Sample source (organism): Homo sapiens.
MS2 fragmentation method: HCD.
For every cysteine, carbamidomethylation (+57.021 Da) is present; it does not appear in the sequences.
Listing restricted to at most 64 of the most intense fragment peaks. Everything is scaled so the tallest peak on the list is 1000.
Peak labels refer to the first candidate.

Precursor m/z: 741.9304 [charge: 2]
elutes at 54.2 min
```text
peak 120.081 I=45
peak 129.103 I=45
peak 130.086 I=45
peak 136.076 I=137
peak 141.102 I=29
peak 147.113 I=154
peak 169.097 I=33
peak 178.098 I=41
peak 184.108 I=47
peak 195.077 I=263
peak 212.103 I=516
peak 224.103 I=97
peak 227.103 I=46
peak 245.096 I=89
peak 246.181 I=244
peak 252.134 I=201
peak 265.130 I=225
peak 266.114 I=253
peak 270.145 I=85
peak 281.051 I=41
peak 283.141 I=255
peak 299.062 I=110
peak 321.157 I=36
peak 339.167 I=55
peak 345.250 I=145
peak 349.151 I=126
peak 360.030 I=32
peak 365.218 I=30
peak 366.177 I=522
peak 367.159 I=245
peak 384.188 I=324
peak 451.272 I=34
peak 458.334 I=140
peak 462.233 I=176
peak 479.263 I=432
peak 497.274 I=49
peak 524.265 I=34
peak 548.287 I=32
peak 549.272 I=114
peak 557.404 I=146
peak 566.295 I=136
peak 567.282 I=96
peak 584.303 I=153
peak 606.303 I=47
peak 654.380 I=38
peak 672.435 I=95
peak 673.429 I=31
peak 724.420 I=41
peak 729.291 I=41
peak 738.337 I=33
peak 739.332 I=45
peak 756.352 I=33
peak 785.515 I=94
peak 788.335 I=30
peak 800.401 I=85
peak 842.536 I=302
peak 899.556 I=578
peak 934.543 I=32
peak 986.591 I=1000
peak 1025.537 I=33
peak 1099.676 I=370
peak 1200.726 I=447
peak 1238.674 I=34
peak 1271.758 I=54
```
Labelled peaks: y1 +K at 147.113, y2 +V at 246.181, y3 +V at 345.250, y4 +L at 458.334, y5 +V at 557.404, y6 +D at 672.435, y7 +I at 785.515, y8 +G at 842.536, y9 +G at 899.556, y10 +S at 986.591, y11 +L at 1099.676, y12 +T at 1200.726, y13 +A at 1271.758, b2 +NP at 212.103, b3 +A at 283.141, b4 +T at 384.188, b5 +L at 497.274, b6 +S at 584.303, b11 at 1025.537, y1-H2O at 129.103, y1-NH3 at 130.086, b2-NH3 at 195.077, b3-H2O at 265.130, b3-NH3 at 266.114, b4-H2O at 366.177, b4-NH3 at 367.159, b5-H2O at 479.263, b6-H2O at 566.295, b6-NH3 at 567.282, a2 at 184.108, internal-PA-CO at 141.102, internal-PA at 169.097, internal-PAT-H2O at 252.134, internal-PAT at 270.145
Peptide candidates:
  NPATLSGGIDVLVVK	99%
Chemical formula: C66H115N17O21
Matched intensity: 81%
Bond coverage: 13 of 14
Observed mass: 1481.846 Da